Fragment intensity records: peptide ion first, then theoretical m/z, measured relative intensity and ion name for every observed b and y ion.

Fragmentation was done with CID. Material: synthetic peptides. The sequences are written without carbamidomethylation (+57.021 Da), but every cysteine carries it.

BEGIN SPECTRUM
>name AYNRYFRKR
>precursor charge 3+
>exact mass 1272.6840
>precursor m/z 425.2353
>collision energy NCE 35
peak_mz	Rel. Int.	Annotation
175.119	0.270	y1
235.108	0.050	b2
303.214	0.100	y2
334.661	0.020	b5++
349.151	0.030	b3
385.227	0.100	y5++
408.195	0.140	b6++
459.315	0.020	y3
463.278	0.040	y6++
486.246	0.140	b7++
505.252	0.040	b4
520.299	0.110	y7++
550.293	1.000	b8++
601.831	0.050	y8++
668.315	0.010	b5
815.383	0.010	b6
END SPECTRUM

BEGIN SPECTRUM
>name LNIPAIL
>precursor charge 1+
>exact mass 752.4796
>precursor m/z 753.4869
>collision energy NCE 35
peak_mz	Rel. Int.	Annotation
245.186	0.040	y2
341.218	0.040	b3
413.276	0.770	y4
438.271	0.020	b4
509.308	0.160	b5
526.360	0.110	y5
622.392	1.000	b6
640.403	0.040	y6
END SPECTRUM

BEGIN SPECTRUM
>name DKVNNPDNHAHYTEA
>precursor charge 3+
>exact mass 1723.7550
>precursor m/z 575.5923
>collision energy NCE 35
peak_mz	Rel. Int.	Annotation
219.098	0.103	y2
229.124	0.017	b4++
244.129	0.121	b2
320.145	0.086	y3
343.198	0.138	b3
392.185	0.017	b7++
414.685	0.069	y7++
449.207	0.017	b8++
457.241	0.034	b4
471.707	0.345	y8++
483.209	0.207	y4
517.736	0.190	b9++
529.220	0.069	y9++
553.255	0.069	b10++
620.267	0.069	y5
621.784	0.655	b11++
634.768	0.086	y11++
668.336	0.052	b6
691.305	0.310	y6
703.316	0.655	b12++
741.324	1.000	y13++
753.840	1.000	b13++
783.363	0.466	b7
805.371	0.034	y14++
818.361	0.810	b14++
828.363	0.069	y7
897.406	0.034	b8
942.406	0.034	y8
1154.486	0.052	y10
END SPECTRUM